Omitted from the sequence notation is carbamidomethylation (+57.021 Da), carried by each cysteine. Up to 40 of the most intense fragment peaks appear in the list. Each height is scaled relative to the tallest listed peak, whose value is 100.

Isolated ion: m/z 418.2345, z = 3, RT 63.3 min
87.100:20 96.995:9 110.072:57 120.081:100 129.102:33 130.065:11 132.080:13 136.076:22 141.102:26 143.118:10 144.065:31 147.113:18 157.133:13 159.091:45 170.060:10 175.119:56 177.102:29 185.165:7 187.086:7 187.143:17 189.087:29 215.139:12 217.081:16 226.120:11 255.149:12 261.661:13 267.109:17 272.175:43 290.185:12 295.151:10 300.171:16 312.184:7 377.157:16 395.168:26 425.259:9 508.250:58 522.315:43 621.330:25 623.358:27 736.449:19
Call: DTLWLTPLHR as its M+1 isotope
ID confidence: more likely than not, 70%
Could also be: DSKWLTPLHR (less likely, 20%)
Measured neutral mass: 1251.682 Da (M+1 peak)
Matched peaks (best match): 110.072: immonium H | 159.091: immonium W | 175.119: y1 | 189.087: a2 | 217.081: b2 | 261.661: y4++ | 295.151: y2-NH3 | 312.184: y2 | 425.259: y3 | 522.315: y4 | 623.358: y5 | 736.449: y6

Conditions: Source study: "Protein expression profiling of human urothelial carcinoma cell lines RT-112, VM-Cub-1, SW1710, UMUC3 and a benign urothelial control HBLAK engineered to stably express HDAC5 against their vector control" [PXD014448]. The biological source of the sample is Homo sapiens. The study examines how stable lentiviral overexpression of HDAC5 changes the proteome of four urothelial carcinoma cell lines (RT112, VM-Cub-1, SW1710, UM-UC-3), each compared with its vector-only control. A benign immortalized urothelial cell line (HBLAK) with vector only was included as a non-cancerous reference. Sample conditions: strain: RT-112; material: cultured cells; genotype: HDAC5 overexpression (lentiviral); health: urothelial carcinoma; medium: DMEM GlutaMAX with 10% fetal calf serum. The digesting enzyme was trypsin. Acquisition: HCD on Q Exactive.